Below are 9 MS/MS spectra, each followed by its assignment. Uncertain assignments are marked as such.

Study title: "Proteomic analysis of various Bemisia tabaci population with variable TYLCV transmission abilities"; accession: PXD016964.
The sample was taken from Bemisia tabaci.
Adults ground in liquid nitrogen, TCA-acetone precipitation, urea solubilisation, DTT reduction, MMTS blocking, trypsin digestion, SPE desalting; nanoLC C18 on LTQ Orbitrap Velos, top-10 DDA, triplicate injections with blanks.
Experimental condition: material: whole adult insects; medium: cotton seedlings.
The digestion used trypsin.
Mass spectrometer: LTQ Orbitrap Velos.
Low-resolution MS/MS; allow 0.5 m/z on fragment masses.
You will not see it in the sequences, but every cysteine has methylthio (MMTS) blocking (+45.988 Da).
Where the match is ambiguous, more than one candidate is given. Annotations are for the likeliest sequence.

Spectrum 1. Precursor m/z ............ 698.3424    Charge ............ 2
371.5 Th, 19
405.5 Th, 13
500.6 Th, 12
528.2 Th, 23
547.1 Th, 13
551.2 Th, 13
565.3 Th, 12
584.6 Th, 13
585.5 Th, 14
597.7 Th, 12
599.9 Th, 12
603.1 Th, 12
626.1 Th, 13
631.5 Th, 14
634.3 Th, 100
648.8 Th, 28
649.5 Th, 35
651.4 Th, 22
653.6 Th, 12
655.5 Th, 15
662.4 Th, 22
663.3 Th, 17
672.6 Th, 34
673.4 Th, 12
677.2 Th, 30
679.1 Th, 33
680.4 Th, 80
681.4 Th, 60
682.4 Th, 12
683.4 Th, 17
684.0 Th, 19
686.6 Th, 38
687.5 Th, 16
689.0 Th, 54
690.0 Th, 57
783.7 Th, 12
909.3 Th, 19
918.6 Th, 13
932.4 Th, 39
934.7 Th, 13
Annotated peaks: none made
Top hit: no confident match

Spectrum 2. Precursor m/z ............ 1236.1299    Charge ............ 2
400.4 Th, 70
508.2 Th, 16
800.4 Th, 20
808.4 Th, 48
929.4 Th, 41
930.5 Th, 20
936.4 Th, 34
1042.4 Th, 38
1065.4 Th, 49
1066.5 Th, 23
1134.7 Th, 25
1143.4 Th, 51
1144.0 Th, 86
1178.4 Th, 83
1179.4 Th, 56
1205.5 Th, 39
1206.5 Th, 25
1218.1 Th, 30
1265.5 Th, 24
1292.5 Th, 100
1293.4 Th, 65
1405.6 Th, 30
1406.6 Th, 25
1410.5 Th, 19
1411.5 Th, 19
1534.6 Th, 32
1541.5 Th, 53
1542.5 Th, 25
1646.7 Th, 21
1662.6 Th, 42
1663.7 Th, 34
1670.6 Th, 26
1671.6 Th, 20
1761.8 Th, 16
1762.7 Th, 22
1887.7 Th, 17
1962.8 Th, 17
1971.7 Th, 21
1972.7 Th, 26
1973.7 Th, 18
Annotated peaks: none made
Top hit: none found

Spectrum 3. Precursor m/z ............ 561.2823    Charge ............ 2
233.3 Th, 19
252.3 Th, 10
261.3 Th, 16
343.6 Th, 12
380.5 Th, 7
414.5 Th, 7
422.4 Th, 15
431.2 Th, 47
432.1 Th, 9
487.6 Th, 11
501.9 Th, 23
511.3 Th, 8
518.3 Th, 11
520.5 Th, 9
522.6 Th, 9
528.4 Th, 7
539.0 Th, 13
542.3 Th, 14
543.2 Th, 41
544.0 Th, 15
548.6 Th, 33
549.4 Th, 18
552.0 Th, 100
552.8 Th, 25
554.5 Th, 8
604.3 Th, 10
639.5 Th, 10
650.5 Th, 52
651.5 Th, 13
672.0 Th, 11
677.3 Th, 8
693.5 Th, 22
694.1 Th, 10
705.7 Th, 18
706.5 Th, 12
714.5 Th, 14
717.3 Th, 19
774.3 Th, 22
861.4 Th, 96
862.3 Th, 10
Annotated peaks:
ion	m/z
y7+	717.3
y8+	774.3
y9+	861.4
y9++	431.2
a2+	233.3
prec-H2O++	552.0
y9+ isotope	862.3
Top hit: FLSGPNNSASK
Estimated confidence: 80%

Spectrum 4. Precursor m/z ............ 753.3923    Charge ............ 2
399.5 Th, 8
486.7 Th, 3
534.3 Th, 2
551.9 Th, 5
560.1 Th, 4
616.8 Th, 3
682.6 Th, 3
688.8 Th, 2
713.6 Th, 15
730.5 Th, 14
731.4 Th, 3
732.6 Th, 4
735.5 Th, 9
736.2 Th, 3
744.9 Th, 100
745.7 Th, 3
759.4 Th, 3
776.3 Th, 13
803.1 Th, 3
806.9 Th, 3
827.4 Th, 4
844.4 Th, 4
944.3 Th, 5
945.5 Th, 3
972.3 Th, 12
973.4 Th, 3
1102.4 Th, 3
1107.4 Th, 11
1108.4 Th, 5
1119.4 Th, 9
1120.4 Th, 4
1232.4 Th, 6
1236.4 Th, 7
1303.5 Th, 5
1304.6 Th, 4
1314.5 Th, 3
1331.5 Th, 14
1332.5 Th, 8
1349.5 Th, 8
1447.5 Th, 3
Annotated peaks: none made
Top hit: no confident match

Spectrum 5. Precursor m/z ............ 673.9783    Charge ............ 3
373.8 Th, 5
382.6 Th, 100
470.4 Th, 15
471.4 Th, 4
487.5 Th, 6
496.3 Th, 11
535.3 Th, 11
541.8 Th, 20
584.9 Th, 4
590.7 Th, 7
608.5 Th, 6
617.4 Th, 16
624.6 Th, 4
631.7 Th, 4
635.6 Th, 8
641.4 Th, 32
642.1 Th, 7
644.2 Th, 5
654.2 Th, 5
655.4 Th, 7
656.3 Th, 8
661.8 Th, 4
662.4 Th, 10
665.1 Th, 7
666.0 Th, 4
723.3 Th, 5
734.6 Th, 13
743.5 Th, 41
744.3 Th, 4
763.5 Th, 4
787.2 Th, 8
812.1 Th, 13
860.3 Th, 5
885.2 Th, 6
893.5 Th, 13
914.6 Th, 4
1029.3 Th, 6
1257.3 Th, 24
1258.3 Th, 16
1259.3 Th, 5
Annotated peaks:
ion	m/z
y4+	470.4
y6+	763.5
y6++	382.6
y10++	617.4
y12++	743.5
y13++	812.1
y13+++	541.8
b4+	535.3
b6+	787.2
b8+	1029.3
b10+	1257.3
y7-H2O+	860.3
y12-H2O++	734.6
b5-H2O+	654.2
b15-H2O++	914.6
y8++ or y12+++	496.3
y4+ isotope	471.4
b10+ isotope	1258.3
Top hit: CTFHHDLELDHRPPTR
Estimated confidence: 90%

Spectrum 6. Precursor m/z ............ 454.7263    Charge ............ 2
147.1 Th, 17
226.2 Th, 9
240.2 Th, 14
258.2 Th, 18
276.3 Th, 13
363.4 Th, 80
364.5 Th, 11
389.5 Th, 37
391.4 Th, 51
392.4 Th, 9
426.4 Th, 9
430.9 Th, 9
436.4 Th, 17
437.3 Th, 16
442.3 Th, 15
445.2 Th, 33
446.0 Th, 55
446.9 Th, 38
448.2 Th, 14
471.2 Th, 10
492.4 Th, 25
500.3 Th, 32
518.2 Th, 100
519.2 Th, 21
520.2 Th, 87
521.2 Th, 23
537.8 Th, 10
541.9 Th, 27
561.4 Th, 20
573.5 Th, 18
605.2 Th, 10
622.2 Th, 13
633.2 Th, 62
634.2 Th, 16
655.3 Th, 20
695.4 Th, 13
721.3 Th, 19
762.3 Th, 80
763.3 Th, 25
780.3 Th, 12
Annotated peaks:
ion	m/z
y1+	147.1
y4+	520.2
y5+	633.2
b4+	518.2
b6+	762.3
b2-H2O+	258.2
prec-H2O++	446.0
b4+ isotope	519.2
y4+ isotope	521.2
y5+ isotope	634.2
b6+ isotope	763.3
Top hit: M(ox)KIEEDK
Estimated confidence: 30%

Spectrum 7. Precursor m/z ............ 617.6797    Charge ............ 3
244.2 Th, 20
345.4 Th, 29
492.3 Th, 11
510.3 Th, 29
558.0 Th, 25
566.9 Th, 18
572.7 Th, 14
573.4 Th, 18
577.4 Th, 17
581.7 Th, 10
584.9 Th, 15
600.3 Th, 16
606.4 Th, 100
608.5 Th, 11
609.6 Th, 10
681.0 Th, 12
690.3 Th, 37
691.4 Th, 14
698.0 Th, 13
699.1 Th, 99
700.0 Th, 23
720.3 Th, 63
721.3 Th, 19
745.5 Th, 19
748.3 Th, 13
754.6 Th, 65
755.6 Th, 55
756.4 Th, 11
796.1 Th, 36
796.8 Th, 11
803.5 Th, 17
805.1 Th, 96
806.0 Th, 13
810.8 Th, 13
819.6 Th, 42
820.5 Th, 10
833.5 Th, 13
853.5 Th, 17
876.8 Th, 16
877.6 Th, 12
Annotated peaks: none made
Top hit: no confident match

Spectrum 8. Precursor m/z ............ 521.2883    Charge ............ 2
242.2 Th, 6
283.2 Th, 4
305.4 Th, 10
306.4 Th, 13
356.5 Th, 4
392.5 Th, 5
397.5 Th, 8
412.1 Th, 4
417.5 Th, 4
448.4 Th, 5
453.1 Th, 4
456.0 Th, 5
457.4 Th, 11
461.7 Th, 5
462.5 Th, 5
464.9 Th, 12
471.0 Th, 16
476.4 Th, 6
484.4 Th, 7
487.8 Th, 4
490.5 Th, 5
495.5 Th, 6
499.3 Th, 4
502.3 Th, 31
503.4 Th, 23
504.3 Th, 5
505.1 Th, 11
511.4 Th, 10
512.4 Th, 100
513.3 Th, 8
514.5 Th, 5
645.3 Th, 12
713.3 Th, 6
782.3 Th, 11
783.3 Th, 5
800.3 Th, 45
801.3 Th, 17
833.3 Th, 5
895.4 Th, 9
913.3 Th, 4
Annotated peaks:
ion	m/z
y3+	397.5
y6+	713.3
y7+	800.3
y8++	464.9
b2+	242.2
b6+	645.3
b8+	895.4
y7-H2O+	782.3
a5+	502.3
y7+ isotope	801.3
Top hit: LKSNSDLHK
Estimated confidence: 95%

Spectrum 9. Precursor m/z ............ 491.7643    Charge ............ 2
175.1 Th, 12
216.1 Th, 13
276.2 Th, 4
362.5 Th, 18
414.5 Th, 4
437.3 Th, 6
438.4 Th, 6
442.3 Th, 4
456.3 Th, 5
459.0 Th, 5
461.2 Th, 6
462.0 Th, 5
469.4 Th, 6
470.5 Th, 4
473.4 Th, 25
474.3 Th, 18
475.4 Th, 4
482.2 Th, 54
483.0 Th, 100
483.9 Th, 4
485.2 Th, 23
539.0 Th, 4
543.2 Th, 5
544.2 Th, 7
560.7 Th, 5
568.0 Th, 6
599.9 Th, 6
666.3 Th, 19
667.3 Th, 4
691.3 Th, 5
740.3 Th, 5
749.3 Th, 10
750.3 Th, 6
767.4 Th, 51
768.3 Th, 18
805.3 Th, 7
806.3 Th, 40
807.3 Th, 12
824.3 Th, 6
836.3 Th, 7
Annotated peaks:
ion	m/z
y6+	666.3
y7+	767.4
b2+	216.1
b8+	836.3
y7-H2O+	749.3
prec-H2O++	483.0
y6+ isotope	667.3
y7+ isotope	768.3
Top hit: SKTGAYIDK
Estimated confidence: 65%